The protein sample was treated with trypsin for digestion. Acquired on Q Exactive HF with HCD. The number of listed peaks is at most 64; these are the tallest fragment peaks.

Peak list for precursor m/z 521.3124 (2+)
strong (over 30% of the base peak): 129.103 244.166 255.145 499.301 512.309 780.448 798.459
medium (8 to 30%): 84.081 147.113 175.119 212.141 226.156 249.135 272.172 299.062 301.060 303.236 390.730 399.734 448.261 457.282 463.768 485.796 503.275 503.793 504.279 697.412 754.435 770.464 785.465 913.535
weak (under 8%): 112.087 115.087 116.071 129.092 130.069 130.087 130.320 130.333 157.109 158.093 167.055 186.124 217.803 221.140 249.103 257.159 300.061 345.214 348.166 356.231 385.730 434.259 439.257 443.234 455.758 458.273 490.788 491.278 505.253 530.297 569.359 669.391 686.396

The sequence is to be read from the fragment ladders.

Precursor: m/z 521.3124; charge: 2+; neutral mass: 1040.610 Da.

y series, C-terminal end first, starting from the mass of water plus a proton (19.018):
y1 147.113: +128.095 = K
y2 244.166: +97.053 = P
y3 345.214: +101.048 = T
y5 530.297: +185.083 = a gap that fits A + N, or G + Q (order open)
y6 686.396: +156.099 = R
y7 785.465: +99.069 = V
Remaining mass between the last y ion and MH+: 256.15 = a gap that fits K + Q (order open)

We read the b series from the N-terminus, starting from a proton (1.007):
b? 257.159: +256.152 = a gap that fits K + Q (order open)
b? 356.231: +99.072 = V
b? 569.359: +213.128 = a gap that fits G + R, or N + V (order open)
b? 697.412: +128.053 = Q
b? 798.459: +101.047 = T
The gap from the last b ion to the whole peptide (MH+, less water) is 225.15, which corresponds to a gap that fits K + P (order open)

Across the two ladders, b 569.359 to the complement of y 530.297: 57.03 = G

Putting the steps together: <256.152>VRGQTPK. This is not a full sequence.

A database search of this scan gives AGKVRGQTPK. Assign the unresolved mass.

- AGK: calculated 256.154, observed 256.152
The whole peptide comes to 1040.609 Da, against 1040.610 measured.

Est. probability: 99%
Ion assignments: 84.081: imm. K-NH3, 112.087: imm. R-NH3, 129.103: y1-H2O, 130.087: y1-NH3, 147.113: y1, 186.124: internal GK, 226.156: y2-H2O, 244.166: y2, 257.159: b3, 345.214: y3, 356.231: b4, 390.730: b8-H2O(2+), 399.734: b8(2+), 439.257: b9-H2O(2+), 443.234: internal RGQT, 448.261: b9(2+), 457.282: y8(2+), 485.796: y9(2+), 512.309: precursor-H2O(2+), 530.297: y5, 569.359: b6, 686.396: y6, 697.412: b7, 770.464: a8, 780.448: b8-H2O, 785.465: y7, 798.459: b8